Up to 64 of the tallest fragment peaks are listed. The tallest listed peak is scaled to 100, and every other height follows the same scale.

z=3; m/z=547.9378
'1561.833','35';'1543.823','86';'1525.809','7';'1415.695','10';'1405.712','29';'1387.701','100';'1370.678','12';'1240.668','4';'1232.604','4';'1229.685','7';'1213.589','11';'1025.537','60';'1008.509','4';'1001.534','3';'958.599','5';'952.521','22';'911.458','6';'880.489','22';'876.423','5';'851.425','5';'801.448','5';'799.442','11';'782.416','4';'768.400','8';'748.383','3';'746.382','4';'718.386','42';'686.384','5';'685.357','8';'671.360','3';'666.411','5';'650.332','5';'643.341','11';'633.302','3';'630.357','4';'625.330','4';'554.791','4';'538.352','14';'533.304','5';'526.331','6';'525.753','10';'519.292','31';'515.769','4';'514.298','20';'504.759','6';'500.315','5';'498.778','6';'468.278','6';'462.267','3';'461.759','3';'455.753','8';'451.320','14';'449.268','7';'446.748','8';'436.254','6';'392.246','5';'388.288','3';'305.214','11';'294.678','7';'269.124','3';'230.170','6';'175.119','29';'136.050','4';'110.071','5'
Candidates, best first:
1) [TMTpro]-MT[Phospho]PEREPLER (99%)
Theoretical neutral mass: 1640.7918 Da | Backbone bonds with an ion: 6 of 9 | From protein: Mediator of DNA damage checkpoint protein 1 (Mdc1, Q5PSV9) | Protein positions: 781-790 | Observed mass: 1640.792 Da | Order taken from the database: P3-E4, P7-E9
Ions assigned: 175.12 is y_1, 514.30 is y_4, 643.34 is y_5, 799.44 is y_6, 1025.54 is y_8, 436.25 is b_1, 625.33 is y_5-18, 782.42 is y_6-17, 911.46 is y_7-17, 1008.51 is y_8-17, 504.76 is y_8-17^2, 554.79 is y_9-98^2, 519.29 is b_2-98, 515.77 is b_6-98^2, 1240.67 is b_8-98, 685.36 is b_9-98^2, 305.21 is whole tag

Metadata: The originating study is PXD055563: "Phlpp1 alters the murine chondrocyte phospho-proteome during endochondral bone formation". Source species: Mus musculus. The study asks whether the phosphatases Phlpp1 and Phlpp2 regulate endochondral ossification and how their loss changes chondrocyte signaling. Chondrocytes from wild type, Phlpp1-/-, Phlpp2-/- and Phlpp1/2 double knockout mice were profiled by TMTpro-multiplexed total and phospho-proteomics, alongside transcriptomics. Sample details: material: chondrocytes; extract: phosphopeptide enriched (Fe-NTA); fraction: 05. Enzyme used for proteolysis: trypsin. Analysis was carried out on Orbitrap Fusion Lumos.